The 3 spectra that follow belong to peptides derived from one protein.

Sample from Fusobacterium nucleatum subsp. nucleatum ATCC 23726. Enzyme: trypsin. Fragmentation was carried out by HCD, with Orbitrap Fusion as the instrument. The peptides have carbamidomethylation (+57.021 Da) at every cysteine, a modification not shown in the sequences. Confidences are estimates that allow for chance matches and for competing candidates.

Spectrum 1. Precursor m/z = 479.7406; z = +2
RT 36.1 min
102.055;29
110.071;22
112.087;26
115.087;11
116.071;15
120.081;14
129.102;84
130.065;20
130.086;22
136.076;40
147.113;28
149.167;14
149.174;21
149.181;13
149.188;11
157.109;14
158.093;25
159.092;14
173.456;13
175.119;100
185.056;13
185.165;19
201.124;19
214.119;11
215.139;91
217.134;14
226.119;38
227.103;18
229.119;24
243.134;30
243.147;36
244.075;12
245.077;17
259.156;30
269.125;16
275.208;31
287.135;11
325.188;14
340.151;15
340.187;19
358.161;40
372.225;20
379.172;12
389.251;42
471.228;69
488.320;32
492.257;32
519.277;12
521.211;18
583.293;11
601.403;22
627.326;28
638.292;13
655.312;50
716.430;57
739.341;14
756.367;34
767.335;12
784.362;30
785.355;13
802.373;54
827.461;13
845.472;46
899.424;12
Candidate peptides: {"RFSTYER": "99%"}
What each peak is: 102.055 (immonium E), 112.087 (immonium R-NH3), 120.081 (immonium F), 136.076 (immonium Y), 157.109 (y1-H2O), 158.093 (y1-NH3), 175.119 (y1), 287.135 (y2-NH3), 471.228 (p-NH3(2+)), 492.257 (b4), 638.292 (b5-NH3), 756.367 (a6), 767.335 (b6-NH3), 784.362 (b6), 802.373 (y6)

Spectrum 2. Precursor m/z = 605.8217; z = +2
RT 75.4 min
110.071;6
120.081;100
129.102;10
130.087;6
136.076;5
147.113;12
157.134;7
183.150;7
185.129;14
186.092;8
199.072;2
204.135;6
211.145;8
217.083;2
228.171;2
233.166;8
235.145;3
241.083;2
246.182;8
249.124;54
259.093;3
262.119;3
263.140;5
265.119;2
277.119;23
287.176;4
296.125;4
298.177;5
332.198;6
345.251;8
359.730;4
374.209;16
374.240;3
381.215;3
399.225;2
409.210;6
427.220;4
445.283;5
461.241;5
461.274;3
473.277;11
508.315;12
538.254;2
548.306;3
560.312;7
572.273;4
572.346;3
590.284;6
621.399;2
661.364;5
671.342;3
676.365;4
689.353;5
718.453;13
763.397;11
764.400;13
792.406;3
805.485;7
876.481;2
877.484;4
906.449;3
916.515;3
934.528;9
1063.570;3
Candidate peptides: {"FEESPIYVVK": "99%"}
What each peak is: 120.081 (immonium F), 129.102 (y1-H2O), 130.087 (y1-NH3), 136.076 (immonium Y), 147.113 (y1), 183.150 (PI-CO internal), 199.072 (ES-H2O internal), 211.145 (PI internal), 217.083 (ES internal), 228.171 (y2-H2O), 235.145 (YV-CO internal), 241.083 (EE-H2O internal), 246.182 (y2), 249.124 (a2), 259.093 (EE internal), 263.140 (YV internal), 277.119 (b2), 298.177 (SPI internal), 345.251 (y3), 359.730 (y6(2+)), 374.209 (PIY internal), 427.220 (ESPI internal), 461.241 (SPIY internal), 473.277 (PIYV internal), 508.315 (y4), 572.346 (PIYVV internal), 621.399 (y5), 718.453 (y6), 805.485 (y7), 916.515 (y8-H2O), 934.528 (y8), 1063.570 (y9)

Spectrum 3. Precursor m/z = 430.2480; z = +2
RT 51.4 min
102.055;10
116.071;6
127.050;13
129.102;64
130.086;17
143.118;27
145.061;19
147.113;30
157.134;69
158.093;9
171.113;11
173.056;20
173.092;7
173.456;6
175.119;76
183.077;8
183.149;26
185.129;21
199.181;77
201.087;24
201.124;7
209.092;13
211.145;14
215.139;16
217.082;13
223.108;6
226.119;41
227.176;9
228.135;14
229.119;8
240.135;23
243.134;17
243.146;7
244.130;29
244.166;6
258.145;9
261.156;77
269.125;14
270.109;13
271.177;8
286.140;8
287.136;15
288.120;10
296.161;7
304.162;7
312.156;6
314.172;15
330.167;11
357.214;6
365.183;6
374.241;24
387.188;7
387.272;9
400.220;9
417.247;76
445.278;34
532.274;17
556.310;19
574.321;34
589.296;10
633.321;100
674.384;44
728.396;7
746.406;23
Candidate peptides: {"IITDIER": "99%"}
What each peak is: 102.055 (immonium E), 158.093 (y1-NH3), 175.119 (y1), 199.181 (a2), 227.176 (b2), 287.136 (y2-NH3), 304.162 (y2), 312.156 (ITD-H2O internal), 330.167 (ITD internal), 400.220 (y3-NH3), 417.247 (y3), 532.274 (y4), 633.321 (y5), 728.396 (y6-H2O), 746.406 (y6)
Another precursor seems to contribute: DGLEALNK, 2+, precursor 430.23. Ions: 147.113 (y1), 173.056 (b2), 261.156 (y2), 286.140 (b3), 374.241 (y3), 445.278 (y4), 574.321 (y5)

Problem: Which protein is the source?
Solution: Transcriptional repressor NrdR (nrdR, Q8R605).

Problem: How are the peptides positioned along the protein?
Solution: RFSTYER (36-42), FEESPIYVVK (43-52), IITDIER (86-92).

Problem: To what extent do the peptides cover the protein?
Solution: 16% (24 of 149 residues).